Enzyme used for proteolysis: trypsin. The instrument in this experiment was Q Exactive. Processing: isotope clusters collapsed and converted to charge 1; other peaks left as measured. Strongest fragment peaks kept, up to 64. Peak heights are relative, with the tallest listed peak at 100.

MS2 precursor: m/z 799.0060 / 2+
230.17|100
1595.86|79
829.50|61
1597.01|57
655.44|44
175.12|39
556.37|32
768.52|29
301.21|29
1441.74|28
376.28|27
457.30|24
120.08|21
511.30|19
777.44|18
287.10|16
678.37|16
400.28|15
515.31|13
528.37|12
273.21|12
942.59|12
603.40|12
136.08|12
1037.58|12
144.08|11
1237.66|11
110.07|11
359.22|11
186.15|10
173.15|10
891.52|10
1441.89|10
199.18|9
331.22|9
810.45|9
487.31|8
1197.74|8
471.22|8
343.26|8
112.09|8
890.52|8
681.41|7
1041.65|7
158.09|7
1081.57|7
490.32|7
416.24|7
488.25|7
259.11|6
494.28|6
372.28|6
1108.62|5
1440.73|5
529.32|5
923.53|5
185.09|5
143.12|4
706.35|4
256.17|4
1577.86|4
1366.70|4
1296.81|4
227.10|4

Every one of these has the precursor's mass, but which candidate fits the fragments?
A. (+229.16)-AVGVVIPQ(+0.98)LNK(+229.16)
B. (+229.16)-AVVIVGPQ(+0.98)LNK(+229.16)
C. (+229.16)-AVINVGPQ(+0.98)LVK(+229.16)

A. Matched ions (b and y): 14 for A, 9 for B and 5 for C.

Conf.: confident, 98%
Annotation: 376.28 = y_1 | 490.32 = y_2 | 603.40 = y_3 | 829.50 = y_5 | 942.59 = y_6 | 1041.65 = y_7 | 1197.74 = y_9 | 1296.81 = y_10 | 301.21 = b_1 | 400.28 = b_2 | 457.30 = b_3 | 556.37 = b_4 | 655.44 = b_5 | 768.52 = b_6 | 273.21 = a_1 | 372.28 = a_2 | 528.37 = a_4 | 1597.01 = precursor | 256.17 = VGV internal | 230.17 = intact tag